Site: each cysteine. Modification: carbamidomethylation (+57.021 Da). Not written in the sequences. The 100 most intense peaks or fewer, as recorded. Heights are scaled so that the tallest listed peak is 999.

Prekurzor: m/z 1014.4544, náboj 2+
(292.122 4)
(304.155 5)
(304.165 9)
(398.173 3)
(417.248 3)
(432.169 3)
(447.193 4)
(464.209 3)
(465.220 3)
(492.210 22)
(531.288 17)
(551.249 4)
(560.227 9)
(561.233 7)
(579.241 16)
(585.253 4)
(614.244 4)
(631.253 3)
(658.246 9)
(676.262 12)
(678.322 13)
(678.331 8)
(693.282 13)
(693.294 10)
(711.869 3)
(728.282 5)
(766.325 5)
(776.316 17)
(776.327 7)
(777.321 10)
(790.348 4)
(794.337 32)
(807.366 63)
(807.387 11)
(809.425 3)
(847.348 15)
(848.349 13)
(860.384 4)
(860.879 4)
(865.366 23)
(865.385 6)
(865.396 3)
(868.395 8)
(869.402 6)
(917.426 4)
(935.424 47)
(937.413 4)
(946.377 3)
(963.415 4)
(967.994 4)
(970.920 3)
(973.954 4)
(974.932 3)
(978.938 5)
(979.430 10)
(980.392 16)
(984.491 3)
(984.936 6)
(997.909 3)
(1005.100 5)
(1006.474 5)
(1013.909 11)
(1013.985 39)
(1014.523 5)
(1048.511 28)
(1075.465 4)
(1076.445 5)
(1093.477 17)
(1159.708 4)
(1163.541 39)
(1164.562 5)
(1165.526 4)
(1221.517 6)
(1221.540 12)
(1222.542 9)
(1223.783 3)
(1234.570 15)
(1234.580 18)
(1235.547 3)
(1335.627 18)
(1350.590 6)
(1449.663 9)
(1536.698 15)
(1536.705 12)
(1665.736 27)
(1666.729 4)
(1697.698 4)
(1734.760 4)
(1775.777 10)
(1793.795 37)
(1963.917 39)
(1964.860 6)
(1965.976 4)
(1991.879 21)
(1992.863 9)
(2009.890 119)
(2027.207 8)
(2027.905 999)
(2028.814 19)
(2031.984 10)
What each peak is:
- y2 +ER, 304.165
- y3 +I, 417.248
- y4 +N, 531.288
- y5 +M[Oxidation], 678.322
- y6 +E, 807.366
- y7 +Q, 935.424
- y8 +L, 1048.511
- y9 +D, 1163.541
- y10 +A, 1234.570
- y11 +T, 1335.627
- y12 +N, 1449.663
- y13 +S, 1536.698
- y14 +E, 1665.736
- y16 +GA, 1793.795
- y17++ +Y, 978.938
- b5, 492.210
- b6 +S, 579.241
- b7 +N, 693.282
- b8 +T, 794.337
- b9 +A, 865.366
- b10 +D, 980.392
- b11 +L, 1093.477
- b12 +Q, 1221.540
- b13 +E, 1350.590
- y6-NH3, 790.348
- y7-H2O, 917.426
- y15-NH3++, 860.384
- y16-H2O, 1775.777
- b7-NH3, 676.262
- b8-H2O, 776.316
- b9-H2O, 847.348
- b11-H2O, 1075.465
- b11-NH3, 1076.445
- a6, 551.249
- prec, 2027.905
- int(ESNT), 432.169
- b8-H2O 13C, 777.321
- b9-H2O 13C, 848.349
- y15-NH3++ 13C, 860.879
- b12 13C, 1222.542
- y14 13C, 1666.729
Matches:
- AYGAESNTADLQEM[Oxidation]NIER (99%)
Elemental formula: C82H130N24O34S
Theoretical neutral mass: 2026.8902 Da
Precursor error: +2.0 ppm
Share of listed intensity explained: 75%
Bond coverage: 15 of 17
Residues the ladder does not order: G3-A4, E17-R18

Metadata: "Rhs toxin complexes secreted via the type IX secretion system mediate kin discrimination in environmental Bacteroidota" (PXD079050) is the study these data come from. In terms of species, the sample is from Chryseobacterium nematophagum. The sample: material: culture supernatant (secreted proteins); time: overnight culture; extract: TCA precipitation. Digest: trypsin. MS instrument: timsTOF HT.